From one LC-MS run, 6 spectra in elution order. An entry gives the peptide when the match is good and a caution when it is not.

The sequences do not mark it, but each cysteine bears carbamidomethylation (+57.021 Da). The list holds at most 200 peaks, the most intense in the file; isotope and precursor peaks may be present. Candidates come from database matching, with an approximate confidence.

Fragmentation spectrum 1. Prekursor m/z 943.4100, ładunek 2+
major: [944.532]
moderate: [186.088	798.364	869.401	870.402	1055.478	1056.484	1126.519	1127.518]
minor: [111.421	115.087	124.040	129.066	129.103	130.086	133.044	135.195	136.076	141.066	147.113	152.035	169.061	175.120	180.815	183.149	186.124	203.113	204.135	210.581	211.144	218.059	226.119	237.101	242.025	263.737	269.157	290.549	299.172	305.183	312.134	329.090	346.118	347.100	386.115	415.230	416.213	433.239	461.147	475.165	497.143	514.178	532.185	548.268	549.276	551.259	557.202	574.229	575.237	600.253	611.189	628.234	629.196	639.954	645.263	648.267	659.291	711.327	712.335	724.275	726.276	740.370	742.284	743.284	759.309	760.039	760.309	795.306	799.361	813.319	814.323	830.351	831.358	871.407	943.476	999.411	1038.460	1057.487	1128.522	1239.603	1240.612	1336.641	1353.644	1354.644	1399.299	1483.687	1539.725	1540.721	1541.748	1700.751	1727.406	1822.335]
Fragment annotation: 147.113 [y1 +K], 204.135 [y2 +G], 305.183 [y3 +T], 433.239 [y4 +Q], 548.268 [y5 +D], 711.327 [y6 +Y], 798.364 [y7 +S], 869.401 [y8 +A], 1055.478 [y9 +W], 1126.519 [y10 +A], 1239.603 [y11 +L], 1353.644 [y12 +N], 186.088 [b2 +GQ], 346.118 [b3 +C], 532.185 [b5 +GE], 759.309 [b7 +NL], 830.351 [b8 +A], 129.103 [y1-H2O], 130.086 [y1-NH3], 186.124 [y2-H2O], 415.230 [y4-H2O], 416.213 [y4-NH3], 1038.460 [y9-NH3], 169.061 [b2-NH3], 329.090 [b3-NH3], 386.115 [b4-NH3], 629.196 [b6-NH3], 742.284 [b7-NH3], 813.319 [b8-NH3], 218.059 [CG internal], 299.172 [NLA internal], 347.100 [CGE internal], 461.147 [CGEN internal], 133.044 [imm. C(cam)], 136.076 [imm. Y], 549.276 [y5 iso1], 712.335 [y6 iso1], 743.284 [b7-NH3 iso1], 760.309 [b7 iso1], 799.361 [y7 iso1], 814.323 [b8-NH3 iso1], 831.358 [b8 iso1], 870.402 [y8 iso1], 871.407 [y8 iso2], 1056.484 [y9 iso1], 1057.487 [y9 iso2], 1127.518 [y10 iso1], 1128.522 [y10 iso2], 1240.612 [y11 iso1], 1354.644 [y12 iso1]
Candidate: GQCGENLAWASYDQTGK as its M+1 isotope
P(correct): 90%
Other contenders: -
Molecular formula: C79H117N23O29S; Intensity explained: 66%; Cleavages seen: 14 of 16; Order taken from the database: G1-Q2, G4-E5

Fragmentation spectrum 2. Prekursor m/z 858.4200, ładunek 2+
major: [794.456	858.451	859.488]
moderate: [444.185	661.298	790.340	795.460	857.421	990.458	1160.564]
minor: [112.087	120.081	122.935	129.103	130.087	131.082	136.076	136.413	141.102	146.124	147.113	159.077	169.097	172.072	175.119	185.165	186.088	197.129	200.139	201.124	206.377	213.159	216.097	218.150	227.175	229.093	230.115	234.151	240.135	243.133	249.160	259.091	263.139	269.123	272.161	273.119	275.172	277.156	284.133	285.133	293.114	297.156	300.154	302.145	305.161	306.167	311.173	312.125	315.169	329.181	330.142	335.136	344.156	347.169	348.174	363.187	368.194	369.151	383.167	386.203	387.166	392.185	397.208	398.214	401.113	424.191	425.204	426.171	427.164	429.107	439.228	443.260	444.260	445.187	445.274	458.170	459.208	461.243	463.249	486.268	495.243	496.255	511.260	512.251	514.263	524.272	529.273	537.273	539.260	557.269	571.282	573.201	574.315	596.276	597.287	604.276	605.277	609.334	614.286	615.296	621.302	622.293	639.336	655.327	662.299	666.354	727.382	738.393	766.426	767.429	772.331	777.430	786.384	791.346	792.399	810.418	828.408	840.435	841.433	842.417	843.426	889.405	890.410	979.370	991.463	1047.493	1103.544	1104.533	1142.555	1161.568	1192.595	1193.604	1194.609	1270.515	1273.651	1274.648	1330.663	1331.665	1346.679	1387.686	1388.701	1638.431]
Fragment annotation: 147.113 [y1 +K], 218.150 [y2 +A], 604.276 [y5 +PCE], 661.298 [y6 +G], 790.340 [y7 +E], 889.405 [y8 +V], 990.458 [y9 +T], 1103.544 [y10 +L], 1160.564 [y11 +G], 1273.651 [y12 +L], 1330.663 [y13 +G], 1387.686 [y14 +G], 129.103 [y1-H2O], 130.087 [y1-NH3], 200.139 [y2-H2O], 201.124 [y2-NH3], 329.181 [y3-H2O], 772.331 [y7-H2O], 1142.555 [y11-H2O], 216.097 [GTG internal], 230.115 [AGT internal], 272.161 [GLT internal], 273.119 [GTGG internal], 458.170 [PCEA internal], 605.277 [y5 iso1], 662.299 [y6 iso1], 791.346 [y7 iso1], 890.410 [y8 iso1], 991.463 [y9 iso1], 1161.568 [y11 iso1], 1274.648 [y12 iso1], 1331.665 [y13 iso1], 1388.701 [y14 iso1]
Candidate: (ac)-GAGTGGLGLTVEGPCEAK
P(correct): 99%
Other contenders: -
Molecular formula: C71H118N20O27S; Intensity explained: 24%; Cleavages seen: 12 of 17; Order taken from the database: G1-T4, P14-E16

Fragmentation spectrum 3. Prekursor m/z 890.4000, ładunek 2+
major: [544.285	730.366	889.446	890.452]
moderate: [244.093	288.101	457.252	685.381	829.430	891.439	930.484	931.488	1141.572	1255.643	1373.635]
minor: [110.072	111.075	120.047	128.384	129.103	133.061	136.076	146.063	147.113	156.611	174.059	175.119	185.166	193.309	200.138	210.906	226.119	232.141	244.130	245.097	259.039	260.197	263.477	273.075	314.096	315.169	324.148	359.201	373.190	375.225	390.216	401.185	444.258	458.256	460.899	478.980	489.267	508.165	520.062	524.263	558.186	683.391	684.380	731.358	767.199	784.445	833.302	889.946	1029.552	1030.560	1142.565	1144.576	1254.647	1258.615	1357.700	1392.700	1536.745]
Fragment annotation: 175.119 [y1 +R], 232.141 [y2 +G], 457.252 [y4 +PQ], 544.285 [y5 +S], 730.366 [y6 +W], 829.430 [y7 +V], 930.484 [y8 +T], 1029.552 [y9 +V], 1144.576 [y10 +D], 1258.615 [y11 +N], 1373.635 [y12 +D], 244.093 [b2 +NQ(deam)], 833.302 [b7-NH3], 226.119 [PQ internal], 373.190 [VWS internal], 508.165 [YDND internal], 136.076 [imm. Y], 245.097 [b2 iso1], 458.256 [y4 iso1], 931.488 [y8 iso1], 1030.560 [y9 iso1]
Candidate: NQ(deam)YDNDVTVWSPQGR
P(correct): 60%
Other contenders: N(deam)QYDNDVTVWSPQGR - 35%

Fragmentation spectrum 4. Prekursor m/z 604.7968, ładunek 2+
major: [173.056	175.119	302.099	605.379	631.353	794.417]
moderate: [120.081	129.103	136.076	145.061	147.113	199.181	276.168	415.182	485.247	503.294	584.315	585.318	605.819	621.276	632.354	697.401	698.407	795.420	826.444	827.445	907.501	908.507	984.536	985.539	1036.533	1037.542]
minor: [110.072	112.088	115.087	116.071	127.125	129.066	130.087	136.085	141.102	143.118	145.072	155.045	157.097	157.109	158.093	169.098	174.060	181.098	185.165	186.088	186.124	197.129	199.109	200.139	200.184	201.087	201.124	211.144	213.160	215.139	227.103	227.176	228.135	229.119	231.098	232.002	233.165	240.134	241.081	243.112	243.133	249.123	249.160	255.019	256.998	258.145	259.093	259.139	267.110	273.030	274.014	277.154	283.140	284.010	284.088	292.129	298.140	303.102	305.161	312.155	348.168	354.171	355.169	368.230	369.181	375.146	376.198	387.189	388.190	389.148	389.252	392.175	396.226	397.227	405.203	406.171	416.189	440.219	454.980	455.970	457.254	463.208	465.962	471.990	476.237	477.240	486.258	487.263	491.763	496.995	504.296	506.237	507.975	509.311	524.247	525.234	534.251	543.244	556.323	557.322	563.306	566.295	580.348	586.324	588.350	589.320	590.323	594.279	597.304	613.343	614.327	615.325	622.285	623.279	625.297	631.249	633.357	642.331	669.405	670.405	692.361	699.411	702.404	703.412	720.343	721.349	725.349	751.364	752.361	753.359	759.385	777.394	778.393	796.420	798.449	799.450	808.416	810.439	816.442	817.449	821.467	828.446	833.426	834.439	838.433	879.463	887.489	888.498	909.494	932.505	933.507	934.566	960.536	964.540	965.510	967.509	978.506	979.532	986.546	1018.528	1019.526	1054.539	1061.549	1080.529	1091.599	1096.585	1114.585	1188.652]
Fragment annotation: 175.119 [y1 +R], 276.168 [y2 +T], 389.252 [y3 +L], 503.294 [y4 +N], 631.353 [y5 +Q], 794.417 [y6 +Y], 907.501 [y7 +L], 173.056 [b1 +(carb)-E], 302.099 [b2 +E], 415.182 [b3 +L], 157.109 [y1-H2O], 158.093 [y1-NH3], 259.139 [y2-NH3], 613.343 [y5-H2O], 614.327 [y5-NH3], 777.394 [y6-NH3], 1018.528 [y8-H2O], 284.088 [b2-H2O], 145.061 [a1], 387.189 [a3], 197.129 [LT-H2O internal], 200.139 [NL-CO internal], 215.139 [LT internal], 228.135 [NL internal], 243.133 [EL internal], 249.160 [LY-CO internal], 277.154 [LY internal], 292.129 [YQ internal], 406.171 [YQN internal], 112.088 [imm. R-NH3], 136.076 [imm. Y], 174.060 [b1 iso1], 303.102 [b2 iso1], 388.190 [a3 iso1], 416.189 [b3 iso1], 504.296 [y4 iso1], 615.325 [y5-NH3 iso1], 632.354 [y5 iso1], 633.357 [y5 iso2], 778.393 [y6-NH3 iso1], 795.420 [y6 iso1], 796.420 [y6 iso2], 908.507 [y7 iso1], 1019.526 [y8-H2O iso1]
Candidate: (carb)-EELYQNLTR
P(correct): 99%
Other contenders: -
Molecular formula: C51H81N15O19; Intensity explained: 44%; Cleavages seen: 8 of 8; Order taken from the database: none

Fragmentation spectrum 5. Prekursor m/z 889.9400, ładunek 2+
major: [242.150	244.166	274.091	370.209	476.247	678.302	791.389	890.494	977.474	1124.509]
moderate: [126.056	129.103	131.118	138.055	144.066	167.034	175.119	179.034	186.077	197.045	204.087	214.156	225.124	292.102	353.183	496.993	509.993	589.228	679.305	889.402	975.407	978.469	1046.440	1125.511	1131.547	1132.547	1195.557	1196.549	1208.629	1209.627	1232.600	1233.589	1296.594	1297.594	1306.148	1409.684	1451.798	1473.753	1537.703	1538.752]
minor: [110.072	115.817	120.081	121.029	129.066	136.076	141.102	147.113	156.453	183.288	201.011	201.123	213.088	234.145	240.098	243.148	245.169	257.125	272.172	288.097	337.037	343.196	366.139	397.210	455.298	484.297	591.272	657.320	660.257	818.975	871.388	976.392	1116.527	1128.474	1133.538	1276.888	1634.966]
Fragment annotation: 147.113 [y1 +K], 234.145 [y2 +S], 476.247 [y4 +NQ], 591.272 [y5 +D], 678.302 [y6 +S], 791.389 [y7 +L], 977.474 [y8 +W], 1124.509 [y9 +M(ox)], 1195.557 [y10 +A], 1296.594 [y11 +T], 1409.684 [y12 +L], 242.150 [b2 +LQ], 370.209 [b3 +Q], 129.103 [y1-H2O], 1131.547 [y10-CH4SO], 1232.600 [y11-CH4SO], 225.124 [b2-NH3], 353.183 [b3-NH3], 214.156 [a2], 201.123 [LS internal], 257.125 [QQ internal], 343.196 [QLT internal], 679.305 [y6 iso1], 978.469 [y8 iso1], 1125.511 [y9 iso1], 1132.547 [y10-CH4SO iso1], 1297.594 [y11 iso1]
Candidate: LQQLTAM(ox)WLSDNQSK
P(correct): 99%
Other contenders: -
Molecular formula: C76H123N21O26S; Intensity explained: 48%; Cleavages seen: 12 of 14; Order taken from the database: L1-Q2, N12-Q13

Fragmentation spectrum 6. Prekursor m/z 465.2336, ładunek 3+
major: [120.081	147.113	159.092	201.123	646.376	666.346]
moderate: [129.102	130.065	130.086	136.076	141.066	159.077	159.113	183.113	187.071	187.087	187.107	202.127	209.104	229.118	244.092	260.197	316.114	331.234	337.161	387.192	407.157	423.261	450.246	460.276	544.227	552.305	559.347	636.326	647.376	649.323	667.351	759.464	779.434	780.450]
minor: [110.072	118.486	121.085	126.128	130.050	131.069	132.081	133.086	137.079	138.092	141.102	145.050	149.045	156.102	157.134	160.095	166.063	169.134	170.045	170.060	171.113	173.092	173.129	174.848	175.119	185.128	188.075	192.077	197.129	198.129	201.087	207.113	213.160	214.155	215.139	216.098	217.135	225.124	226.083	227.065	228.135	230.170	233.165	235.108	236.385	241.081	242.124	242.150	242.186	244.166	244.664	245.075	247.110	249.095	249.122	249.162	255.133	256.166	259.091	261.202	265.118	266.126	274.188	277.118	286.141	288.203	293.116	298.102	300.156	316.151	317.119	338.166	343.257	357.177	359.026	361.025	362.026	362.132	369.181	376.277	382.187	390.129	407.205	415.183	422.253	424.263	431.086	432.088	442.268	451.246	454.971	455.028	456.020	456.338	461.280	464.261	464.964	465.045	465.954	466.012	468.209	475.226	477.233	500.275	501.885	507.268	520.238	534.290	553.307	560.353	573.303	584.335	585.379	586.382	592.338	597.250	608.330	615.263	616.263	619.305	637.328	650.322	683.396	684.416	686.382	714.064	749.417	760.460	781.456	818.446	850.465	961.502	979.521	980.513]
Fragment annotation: 147.113 [y1 +K], 260.197 [y2 +L], 423.261 [y3 +Y], 552.305 [y4 +E], 666.346 [y5 +N], 779.434 [y6 +L], 850.465 [y7 +A], 979.521 [y8 +E], 229.118 [b2 +DL], 286.141 [b3 +G], 415.183 [b4 +E], 544.227 [b5 +E], 615.263 [b6 +A], 129.102 [y1-H2O], 130.086 [y1-NH3], 242.186 [y2-H2O], 534.290 [y4-H2O], 649.323 [y5-NH3], 961.502 [y8-H2O], 597.250 [b6-H2O], 201.123 [a2], 298.102 [GEE-H2O internal], 300.156 [LGE internal], 316.114 [GEE internal], 357.177 [LNE internal], 407.157 [NEY internal], 520.238 [LNEY internal], 136.076 [imm. Y], 137.079 [imm. Y iso1], 202.127 [a2 iso1], 261.202 [y2 iso1], 317.119 [GEE internal iso1], 424.263 [y3 iso1], 553.307 [y4 iso1], 616.263 [b6 iso1], 650.322 [y5-NH3 iso1], 667.351 [y5 iso1]
Candidate: DLGEEALNEYLK
P(correct): 99%
Other contenders: -
Molecular formula: C61H96N14O23; Intensity explained: 38%; Cleavages seen: 10 of 11; Order taken from the database: D1-L2

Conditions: The material is from Homo sapiens. Recorded for this sample: strain: HEK293T; material: cells; method: Q Exactive, data-dependent MS/MS. Proteins were proteolysed with trypsin. The data were collected using HCD fragmentation.